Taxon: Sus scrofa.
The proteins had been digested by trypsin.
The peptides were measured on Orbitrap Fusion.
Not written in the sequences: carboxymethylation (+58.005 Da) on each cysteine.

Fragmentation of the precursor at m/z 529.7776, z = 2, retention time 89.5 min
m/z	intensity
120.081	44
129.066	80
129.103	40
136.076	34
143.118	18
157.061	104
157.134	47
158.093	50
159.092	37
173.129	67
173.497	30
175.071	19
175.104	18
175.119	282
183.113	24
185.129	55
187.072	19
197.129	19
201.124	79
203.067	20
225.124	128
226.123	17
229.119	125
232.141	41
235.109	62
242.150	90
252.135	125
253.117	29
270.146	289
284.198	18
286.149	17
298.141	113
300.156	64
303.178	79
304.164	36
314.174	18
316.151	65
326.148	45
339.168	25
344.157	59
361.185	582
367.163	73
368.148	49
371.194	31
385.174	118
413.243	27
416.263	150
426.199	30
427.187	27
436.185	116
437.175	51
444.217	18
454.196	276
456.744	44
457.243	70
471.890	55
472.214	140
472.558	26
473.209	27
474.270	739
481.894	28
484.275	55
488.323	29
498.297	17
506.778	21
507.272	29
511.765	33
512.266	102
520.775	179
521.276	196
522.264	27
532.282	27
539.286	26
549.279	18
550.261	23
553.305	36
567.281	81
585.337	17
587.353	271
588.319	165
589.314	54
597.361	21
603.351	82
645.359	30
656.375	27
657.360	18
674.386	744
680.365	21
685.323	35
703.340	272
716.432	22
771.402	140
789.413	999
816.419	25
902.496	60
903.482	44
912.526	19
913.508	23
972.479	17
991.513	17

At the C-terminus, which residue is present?
R, that is, arginine.

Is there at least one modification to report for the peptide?
Yes - formylation on the N-terminus.

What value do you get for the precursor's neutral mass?
Mass (neutral) 1057.541 Da, computed as (m/z − 1.00728) × 2.

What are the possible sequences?
[+27.9949]-QLDSILGER - probable, 90%

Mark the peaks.
a1 129.07; b1 157.06; y1-NH3 158.09; int. SI-CO 173.13; int. DS-CO 175.07; y1 175.12; int. SI-H2O 183.11; int. GE 187.07; int. SI 201.12; int. DS 203.07; int. LD 229.12; a2 242.15; b2-H2O 252.14; b2-NH3 253.12; b2 270.15; int. ILG 284.20; y2-H2O 286.15; int. LDS-H2O 298.14; int. LGE 300.16; y2 304.16; int. LDS 316.15; y3-NH3 344.16; y3 361.19; b3-H2O 367.16; b3-NH3 368.15; b3 385.17; int. ILGE 413.24; b4-H2O 454.20; y4-NH3 457.24; y4 474.27; prec-H2O²⁺ 520.78; prec-H2O²⁺ iso1 521.28; b5-H2O 567.28; y5 587.35; y6-H2O 656.38; y6-NH3 657.36; y6 674.39; b6-H2O 680.37; y7-H2O 771.40; y7 789.41; y8 902.50

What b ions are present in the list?
b1, b2 and b3.

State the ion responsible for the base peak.
Peak at m/z 789.413, assigned y7: the last 7 residues (DSILGER), charge 1+.

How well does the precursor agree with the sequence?
Computed m/z 529.7775, giving +0.2 ppm error.

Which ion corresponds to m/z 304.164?
The identity of the m/z 304.164 peak is y2: the last 2 residues (ER), charge 1+.